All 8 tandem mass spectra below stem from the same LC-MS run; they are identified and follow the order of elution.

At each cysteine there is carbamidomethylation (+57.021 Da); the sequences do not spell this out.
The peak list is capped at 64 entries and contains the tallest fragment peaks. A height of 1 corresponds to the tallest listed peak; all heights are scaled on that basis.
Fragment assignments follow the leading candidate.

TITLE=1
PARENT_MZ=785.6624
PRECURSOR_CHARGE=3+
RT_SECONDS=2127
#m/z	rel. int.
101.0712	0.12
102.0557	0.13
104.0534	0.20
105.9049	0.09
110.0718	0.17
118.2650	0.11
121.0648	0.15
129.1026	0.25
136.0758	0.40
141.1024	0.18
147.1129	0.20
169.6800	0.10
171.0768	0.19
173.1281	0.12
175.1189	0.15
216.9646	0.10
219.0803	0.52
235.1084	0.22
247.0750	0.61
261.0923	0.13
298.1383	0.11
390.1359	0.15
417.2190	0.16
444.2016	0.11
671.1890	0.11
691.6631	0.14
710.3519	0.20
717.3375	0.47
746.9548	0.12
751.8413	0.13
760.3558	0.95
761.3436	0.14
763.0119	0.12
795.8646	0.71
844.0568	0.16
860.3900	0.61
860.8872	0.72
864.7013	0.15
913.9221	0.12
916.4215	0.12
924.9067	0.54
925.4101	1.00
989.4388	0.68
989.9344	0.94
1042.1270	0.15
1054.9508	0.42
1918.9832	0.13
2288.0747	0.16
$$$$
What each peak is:
m/z 925.4101: y_16^2 iso1
m/z 760.3558: y_13^2
m/z 989.9344: y_17^2 iso1
m/z 860.8872: y_15^2 iso1
m/z 795.8646: y_14^2
m/z 989.4388: y_17^2
m/z 247.0750: b_2
m/z 860.3900: y_15^2
m/z 924.9067: y_16^2
m/z 219.0803: a_2
m/z 1054.9508: y_18^2
m/z 104.0534: immonium M
m/z 175.1189: y_1
m/z 102.0557: immonium E
m/z 751.8413: y_13-17^2
m/z 261.0923: internal ME
m/z 101.0712: immonium Q
m/z 298.1383: internal EAP
Proposed peptide: DMMEEEAPEERESTEATQSR, 0.90

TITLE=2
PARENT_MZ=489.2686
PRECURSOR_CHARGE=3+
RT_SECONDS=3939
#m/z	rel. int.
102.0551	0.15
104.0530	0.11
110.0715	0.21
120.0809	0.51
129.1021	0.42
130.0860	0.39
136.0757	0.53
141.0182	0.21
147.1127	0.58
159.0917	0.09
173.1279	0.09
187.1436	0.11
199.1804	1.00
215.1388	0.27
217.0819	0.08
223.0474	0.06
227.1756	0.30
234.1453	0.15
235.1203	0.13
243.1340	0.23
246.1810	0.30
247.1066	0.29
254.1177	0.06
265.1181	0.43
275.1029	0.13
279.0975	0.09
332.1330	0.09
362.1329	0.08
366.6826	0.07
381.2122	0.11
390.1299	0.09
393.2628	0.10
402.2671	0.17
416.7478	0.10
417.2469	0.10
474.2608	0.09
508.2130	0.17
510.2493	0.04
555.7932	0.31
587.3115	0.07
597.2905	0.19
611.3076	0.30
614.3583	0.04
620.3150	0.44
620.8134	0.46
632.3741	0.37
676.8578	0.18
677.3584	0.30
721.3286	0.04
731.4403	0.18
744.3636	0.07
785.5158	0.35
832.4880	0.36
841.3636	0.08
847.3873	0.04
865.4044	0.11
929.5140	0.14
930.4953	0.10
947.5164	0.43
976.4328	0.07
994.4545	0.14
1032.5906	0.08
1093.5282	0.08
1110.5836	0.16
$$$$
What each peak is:
m/z 199.1804: a_2
m/z 147.1127: y_1
m/z 136.0757: immonium Y
m/z 620.8134: y_10^2 iso1
m/z 620.3150: y_10^2
m/z 947.5164: y_8
m/z 129.1021: y_1-18
m/z 130.0860: y_1-17
m/z 632.3741: y_5
m/z 832.4880: y_7
m/z 555.7932: y_9^2
m/z 227.1756: b_2
m/z 611.3076: y_10-18^2
m/z 246.1810: y_2
m/z 215.1388: internal LE-28
m/z 243.1340: internal LE
m/z 731.4403: y_6
m/z 676.8578: y_11^2
m/z 1110.5836: y_9
m/z 102.0551: immonium E
m/z 929.5140: y_8-18
m/z 417.2469: y_7^2 iso1
m/z 416.7478: y_7^2
m/z 930.4953: y_8-17
m/z 474.2608: y_8^2
m/z 279.0975: internal YD
m/z 217.0819: internal DT
m/z 614.3583: y_5-18
Proposed peptide: LLEYDTVTREVK, 0.99

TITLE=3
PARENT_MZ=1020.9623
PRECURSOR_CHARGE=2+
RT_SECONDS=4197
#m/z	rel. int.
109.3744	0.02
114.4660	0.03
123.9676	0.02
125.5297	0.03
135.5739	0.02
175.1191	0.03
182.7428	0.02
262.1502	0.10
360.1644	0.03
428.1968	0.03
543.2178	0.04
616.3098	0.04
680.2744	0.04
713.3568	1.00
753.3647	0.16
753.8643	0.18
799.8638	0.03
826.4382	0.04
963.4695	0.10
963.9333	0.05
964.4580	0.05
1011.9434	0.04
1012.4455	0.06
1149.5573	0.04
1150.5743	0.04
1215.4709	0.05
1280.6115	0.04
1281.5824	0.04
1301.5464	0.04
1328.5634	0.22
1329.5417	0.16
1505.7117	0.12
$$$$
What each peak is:
m/z 713.3568: y_6
m/z 1328.5634: b_12
m/z 753.8643: y_13^2 iso1
m/z 753.3647: y_13^2
m/z 1505.7117: y_13
m/z 262.1502: y_2
m/z 1012.4455: precursor-17^2
m/z 1215.4709: b_11
m/z 1149.5573: y_10
m/z 1280.6115: y_11
m/z 1011.9434: precursor-18^2
m/z 826.4382: y_7
m/z 616.3098: y_5
m/z 175.1191: y_1
m/z 428.1968: internal PQMA
Proposed peptide: DFGSEPQMADHLPPQESR, 0.90

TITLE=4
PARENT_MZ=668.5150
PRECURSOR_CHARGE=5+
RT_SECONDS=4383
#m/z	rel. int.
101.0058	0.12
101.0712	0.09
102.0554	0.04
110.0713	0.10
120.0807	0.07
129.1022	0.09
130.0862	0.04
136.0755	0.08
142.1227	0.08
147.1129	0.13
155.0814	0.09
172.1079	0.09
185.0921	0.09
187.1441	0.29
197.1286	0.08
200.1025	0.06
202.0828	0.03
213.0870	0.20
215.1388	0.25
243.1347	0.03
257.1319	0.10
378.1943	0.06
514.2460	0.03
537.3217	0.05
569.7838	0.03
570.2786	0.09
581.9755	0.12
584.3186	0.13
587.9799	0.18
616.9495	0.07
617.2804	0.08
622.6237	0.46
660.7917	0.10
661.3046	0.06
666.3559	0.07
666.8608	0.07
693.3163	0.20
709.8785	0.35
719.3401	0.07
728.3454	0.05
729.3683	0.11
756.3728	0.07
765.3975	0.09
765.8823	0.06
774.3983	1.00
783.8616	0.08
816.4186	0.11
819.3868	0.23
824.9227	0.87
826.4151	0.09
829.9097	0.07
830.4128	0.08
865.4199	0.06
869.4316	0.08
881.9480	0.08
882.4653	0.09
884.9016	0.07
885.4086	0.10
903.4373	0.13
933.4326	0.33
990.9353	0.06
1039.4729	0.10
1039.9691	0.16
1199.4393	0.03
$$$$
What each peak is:
m/z 622.6237: y_17^3
m/z 933.4326: y_17^2
m/z 819.3868: y_15^2
m/z 693.3163: y_19^3
m/z 1039.9691: y_19^2 iso1
m/z 584.3186: y_5
m/z 885.4086: y_16^2 iso1
m/z 1039.4729: y_19^2
m/z 257.1319: b_5-18^2
m/z 110.0713: immonium H
m/z 172.1079: a_2
m/z 101.0712: a_1
m/z 783.8616: y_14^2
m/z 756.3728: b_7-17
m/z 884.9016: y_16^2
m/z 719.3401: y_13^2
m/z 378.1943: b_7-18^2
m/z 990.9353: y_18^2
m/z 865.4199: y_8
m/z 200.1025: b_2
m/z 728.3454: b_14-18^2
m/z 102.0554: immonium E
m/z 514.2460: b_5-17
Proposed peptide: QAPPHIELSNSSPDPMAEAERTN(+0.98)GHSPSQPR, 0.90

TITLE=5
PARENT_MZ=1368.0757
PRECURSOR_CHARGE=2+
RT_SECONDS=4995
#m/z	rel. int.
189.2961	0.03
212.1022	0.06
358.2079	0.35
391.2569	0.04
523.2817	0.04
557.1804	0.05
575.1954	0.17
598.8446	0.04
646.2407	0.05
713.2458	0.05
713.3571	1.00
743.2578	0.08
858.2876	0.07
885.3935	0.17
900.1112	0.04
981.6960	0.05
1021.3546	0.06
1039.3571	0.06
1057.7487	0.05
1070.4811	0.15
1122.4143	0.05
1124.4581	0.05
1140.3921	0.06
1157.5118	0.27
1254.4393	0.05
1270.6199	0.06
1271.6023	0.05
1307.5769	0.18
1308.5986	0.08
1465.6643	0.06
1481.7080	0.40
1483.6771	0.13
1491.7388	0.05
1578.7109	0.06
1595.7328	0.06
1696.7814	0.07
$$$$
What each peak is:
m/z 713.3571: y_7
m/z 1481.7080: y_15
m/z 358.2079: y_3
m/z 1157.5118: y_12
m/z 575.1954: b_5
m/z 885.3935: y_9
m/z 1070.4811: y_11
m/z 743.2578: b_6-18
m/z 1696.7814: y_17
m/z 858.2876: b_7-18
m/z 1595.7328: y_16
m/z 1021.3546: b_8-18
m/z 212.1022: internal NP
m/z 1578.7109: y_16-17
m/z 1270.6199: y_13
m/z 1039.3571: b_8
m/z 1140.3921: b_9
m/z 557.1804: b_5-18
m/z 1122.4143: b_9-18
m/z 1254.4393: b_10
Proposed peptide: N(+0.98)DQDTWDYTNPNLSGQGDPGSNPNK, 0.85; else NDQ(+0.98)DTWDYTNPNLSGQGDPGSNPNK, 0.05
The doubt is over which residue is modified.

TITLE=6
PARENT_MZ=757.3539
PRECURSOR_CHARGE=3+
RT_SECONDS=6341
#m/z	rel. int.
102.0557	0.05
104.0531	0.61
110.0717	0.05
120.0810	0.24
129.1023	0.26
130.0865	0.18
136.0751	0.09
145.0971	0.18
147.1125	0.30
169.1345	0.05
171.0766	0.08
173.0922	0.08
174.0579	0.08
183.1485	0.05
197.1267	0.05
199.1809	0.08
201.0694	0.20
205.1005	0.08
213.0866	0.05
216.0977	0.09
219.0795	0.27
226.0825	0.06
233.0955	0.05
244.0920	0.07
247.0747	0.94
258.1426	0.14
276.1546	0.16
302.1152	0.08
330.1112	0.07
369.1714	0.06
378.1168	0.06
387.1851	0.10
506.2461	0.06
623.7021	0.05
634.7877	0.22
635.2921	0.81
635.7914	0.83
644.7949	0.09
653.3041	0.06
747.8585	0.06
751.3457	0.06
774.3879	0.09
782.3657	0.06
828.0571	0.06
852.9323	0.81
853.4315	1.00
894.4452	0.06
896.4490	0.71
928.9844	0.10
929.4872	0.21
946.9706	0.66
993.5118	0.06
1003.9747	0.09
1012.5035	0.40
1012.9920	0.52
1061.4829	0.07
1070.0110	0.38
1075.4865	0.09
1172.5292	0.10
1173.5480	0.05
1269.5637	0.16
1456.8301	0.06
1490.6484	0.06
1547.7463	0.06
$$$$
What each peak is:
m/z 853.4315: y_14^2 iso1
m/z 247.0747: b_2
m/z 635.2921: y_5-18
m/z 852.9323: y_14^2
m/z 896.4490: y_15^2
m/z 946.9706: y_16^2
m/z 104.0531: immonium M
m/z 1012.5035: y_17^2
m/z 1070.0110: y_18^2
m/z 147.1125: y_1
m/z 219.0795: a_2
m/z 129.1023: y_1-18
m/z 120.0810: immonium F
m/z 130.0865: y_1-17
m/z 276.1546: y_2
m/z 258.1426: y_2-18
m/z 387.1851: y_3-18
m/z 216.0977: internal QS
m/z 1003.9747: y_17-17^2
m/z 205.1005: internal MT-28
m/z 1061.4829: y_18-17^2
m/z 653.3041: y_5
m/z 506.2461: y_4
m/z 378.1168: b_3
m/z 751.3457: precursor-18^3
m/z 993.5118: y_8
m/z 894.4452: y_7
m/z 233.0955: internal MT
m/z 102.0557: immonium E
Proposed peptide: MDMTSPEQSRNVLQFTEEK, 0.99

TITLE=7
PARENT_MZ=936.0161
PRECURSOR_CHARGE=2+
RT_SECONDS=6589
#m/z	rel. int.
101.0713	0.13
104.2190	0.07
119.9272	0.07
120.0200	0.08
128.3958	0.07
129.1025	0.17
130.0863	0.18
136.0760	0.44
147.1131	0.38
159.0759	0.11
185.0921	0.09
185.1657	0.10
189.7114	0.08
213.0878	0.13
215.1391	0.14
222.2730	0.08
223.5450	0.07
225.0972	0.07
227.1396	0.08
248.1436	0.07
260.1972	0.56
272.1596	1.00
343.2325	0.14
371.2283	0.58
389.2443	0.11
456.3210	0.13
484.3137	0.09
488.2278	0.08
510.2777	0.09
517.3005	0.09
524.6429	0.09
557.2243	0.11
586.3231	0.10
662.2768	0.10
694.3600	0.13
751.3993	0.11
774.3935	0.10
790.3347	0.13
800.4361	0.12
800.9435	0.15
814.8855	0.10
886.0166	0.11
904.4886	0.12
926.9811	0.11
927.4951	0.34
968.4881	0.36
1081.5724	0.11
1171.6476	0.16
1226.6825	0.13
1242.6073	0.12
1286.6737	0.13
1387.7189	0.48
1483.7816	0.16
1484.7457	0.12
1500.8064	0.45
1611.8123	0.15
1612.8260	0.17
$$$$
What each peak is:
m/z 272.1596: b_3
m/z 371.2283: b_4
m/z 260.1972: y_2
m/z 1387.7189: y_11
m/z 1500.8064: y_12
m/z 147.1131: y_1
m/z 927.4951: precursor-17^2
m/z 130.0863: y_1-17
m/z 1612.8260: b_14 iso1
m/z 129.1025: y_1-18
m/z 1171.6476: y_9
m/z 1483.7816: y_12-17
m/z 800.9435: y_13^2 iso1
m/z 1611.8123: b_14
m/z 215.1391: internal LT
m/z 343.2325: a_4
m/z 1286.6737: y_10
m/z 456.3210: a_5
m/z 694.3600: y_11^2
m/z 1226.6825: b_11
m/z 101.0713: immonium Q
m/z 800.4361: y_13^2
m/z 389.2443: y_3
m/z 159.0759: b_2
m/z 774.3935: y_6
m/z 586.3231: y_9^2
m/z 484.3137: b_5
m/z 517.3005: y_4
Proposed peptide: TGLVLTDIQREQQELK, 0.99

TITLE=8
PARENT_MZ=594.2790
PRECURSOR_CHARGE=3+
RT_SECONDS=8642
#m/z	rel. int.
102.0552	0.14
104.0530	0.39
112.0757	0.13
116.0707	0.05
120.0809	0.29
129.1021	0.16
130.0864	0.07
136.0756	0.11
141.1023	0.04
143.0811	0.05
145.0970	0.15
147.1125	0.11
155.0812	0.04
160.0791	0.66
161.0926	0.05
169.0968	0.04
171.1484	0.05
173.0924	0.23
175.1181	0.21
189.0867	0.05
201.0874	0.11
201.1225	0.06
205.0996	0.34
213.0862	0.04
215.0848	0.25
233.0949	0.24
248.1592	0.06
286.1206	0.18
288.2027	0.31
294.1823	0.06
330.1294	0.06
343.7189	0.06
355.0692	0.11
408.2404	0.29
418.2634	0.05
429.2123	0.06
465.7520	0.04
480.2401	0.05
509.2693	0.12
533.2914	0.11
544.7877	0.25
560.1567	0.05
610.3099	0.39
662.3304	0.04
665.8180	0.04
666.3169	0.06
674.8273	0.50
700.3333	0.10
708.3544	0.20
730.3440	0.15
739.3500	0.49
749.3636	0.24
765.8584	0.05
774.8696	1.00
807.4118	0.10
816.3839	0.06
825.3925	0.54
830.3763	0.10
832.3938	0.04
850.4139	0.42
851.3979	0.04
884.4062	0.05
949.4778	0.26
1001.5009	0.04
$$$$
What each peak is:
m/z 774.8696: y_13^2
m/z 825.3925: y_14^2
m/z 674.8273: y_11^2
m/z 739.3500: y_12^2
m/z 104.0530: immonium M
m/z 610.3099: y_10^2
m/z 205.0996: a_2
m/z 288.2027: y_2
m/z 408.2404: y_6^2
m/z 544.7877: y_9^2
m/z 215.0848: b_2-18
m/z 233.0949: b_2
m/z 173.0924: internal TA
m/z 175.1181: y_1
m/z 286.1206: b_3-18
m/z 730.3440: y_12-18^2
m/z 145.0970: internal TA-28
m/z 102.0552: immonium E
m/z 509.2693: y_8^2
m/z 201.0874: internal AE
m/z 816.3839: y_14-18^2
m/z 666.3169: y_11-17^2
m/z 343.7189: y_5^2
m/z 330.1294: internal AEE
m/z 765.8584: y_13-18^2
m/z 665.8180: y_11-18^2
m/z 465.7520: y_7^2
m/z 155.0812: internal TA-18
Proposed peptide: MTAEEMASDELRELR, 0.99

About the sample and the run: This sample is of Homo sapiens origin. Experimental condition: method: Q Exactive, LC-MS/MS. The peptides result from digestion with trypsin. Spectra were acquired by HCD fragmentation.